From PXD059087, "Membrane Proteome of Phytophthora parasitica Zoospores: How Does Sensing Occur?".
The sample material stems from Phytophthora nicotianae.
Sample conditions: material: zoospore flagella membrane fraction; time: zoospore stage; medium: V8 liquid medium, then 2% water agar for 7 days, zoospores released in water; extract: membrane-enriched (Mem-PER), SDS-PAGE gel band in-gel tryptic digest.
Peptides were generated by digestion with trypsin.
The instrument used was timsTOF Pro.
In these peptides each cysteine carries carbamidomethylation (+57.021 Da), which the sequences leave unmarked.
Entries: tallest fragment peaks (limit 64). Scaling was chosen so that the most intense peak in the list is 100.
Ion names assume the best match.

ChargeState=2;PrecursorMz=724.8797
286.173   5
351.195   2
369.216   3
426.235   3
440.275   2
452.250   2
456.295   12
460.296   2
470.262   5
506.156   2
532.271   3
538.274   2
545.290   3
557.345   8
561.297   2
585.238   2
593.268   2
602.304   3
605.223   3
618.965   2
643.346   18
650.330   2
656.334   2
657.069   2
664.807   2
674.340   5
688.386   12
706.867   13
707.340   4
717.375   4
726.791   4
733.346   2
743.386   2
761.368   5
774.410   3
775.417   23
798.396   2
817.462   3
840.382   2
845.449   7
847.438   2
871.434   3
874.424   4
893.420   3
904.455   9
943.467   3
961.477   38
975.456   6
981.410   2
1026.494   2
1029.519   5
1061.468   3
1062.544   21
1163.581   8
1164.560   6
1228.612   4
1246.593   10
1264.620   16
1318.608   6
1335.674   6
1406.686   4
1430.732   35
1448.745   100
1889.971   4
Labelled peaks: 456.295 y4 | 557.345 y5 +T | 688.386 y6 +M | 775.417 y7 +S | 904.455 y8 +Q[+0.9840] | 961.477 y9 +G | 1062.544 y10 +T | 1163.581 y11 +T | 1264.620 y12 +T | 1335.674 y13 +A | 286.173 b3 +LAT | 545.290 b6 +TTG | 674.340 b7 +Q[+0.9840] | 761.368 b8 +S | 943.467 y9-18 | 1246.593 y12-18 | 1318.608 y13-17 | 369.216 b4-18 | 470.262 b5-18 | 656.334 b7-18 | 975.456 b10-18 | 1448.745 parent
Sequence: LATTTGQ[+0.9840]SMTPIAR
ID confidence: 0.99
PTMs: deamidation on Q7
Calculated mass: 1447.7341 Da
Matched intensity: 63%
Backbone bonds with an ion: 10 of 13
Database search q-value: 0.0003
Neutral mass: 1447.745 Da